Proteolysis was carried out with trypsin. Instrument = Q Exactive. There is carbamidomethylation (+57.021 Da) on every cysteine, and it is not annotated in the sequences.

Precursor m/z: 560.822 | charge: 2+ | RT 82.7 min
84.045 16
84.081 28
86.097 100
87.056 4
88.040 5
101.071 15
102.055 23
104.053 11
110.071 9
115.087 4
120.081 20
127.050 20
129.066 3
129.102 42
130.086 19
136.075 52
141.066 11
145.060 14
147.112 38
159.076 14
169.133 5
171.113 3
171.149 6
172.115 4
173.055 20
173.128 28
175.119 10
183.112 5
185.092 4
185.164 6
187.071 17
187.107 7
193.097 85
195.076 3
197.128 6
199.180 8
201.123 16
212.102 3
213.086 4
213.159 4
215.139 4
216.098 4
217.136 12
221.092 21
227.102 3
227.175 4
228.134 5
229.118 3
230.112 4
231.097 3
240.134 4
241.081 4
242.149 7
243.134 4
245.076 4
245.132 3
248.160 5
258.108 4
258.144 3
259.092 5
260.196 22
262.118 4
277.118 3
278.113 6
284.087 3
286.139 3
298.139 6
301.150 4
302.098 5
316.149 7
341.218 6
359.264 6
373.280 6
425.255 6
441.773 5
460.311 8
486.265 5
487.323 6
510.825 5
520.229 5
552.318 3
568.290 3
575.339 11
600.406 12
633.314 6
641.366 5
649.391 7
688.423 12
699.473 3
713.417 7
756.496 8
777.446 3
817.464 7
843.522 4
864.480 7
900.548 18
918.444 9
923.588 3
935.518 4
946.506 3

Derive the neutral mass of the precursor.
Using (m/z − 1.00728) × 2, the mass is 1119.629 Da.

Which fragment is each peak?
84.045 -> Imm-Q-NH3 | 84.081 -> Imm-K-NH3 | 86.097 -> Imm-L/I | 101.071 -> Imm-Q | 129.102 -> y1-H2O | 130.086 -> y1-NH3 | 136.075 -> Imm-Y | 147.112 -> y1 | 193.097 -> a2 | 221.092 -> b2 | 260.196 -> y2 | 278.113 -> b3 | 301.150 -> internal-GSGV | 341.218 -> internal-VIQ | 359.264 -> y3 | 441.773 -> y9-H2O²⁺ | 487.323 -> y4 | 600.406 -> y5 | 699.473 -> y6 | 756.496 -> y7 | 843.522 -> y8 | 900.548 -> y9

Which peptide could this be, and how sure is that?
GYGSGVIQVLK
Confidence in the match: very strong
Probable second peptide in the scan: ADASQFELLK (2+, m/z 561.30): 187.071 -> b2 | 258.108 -> b3 | 373.280 -> y3 | 649.391 -> y5 | 777.446 -> y6 | 864.480 -> y7 | 935.518 -> y8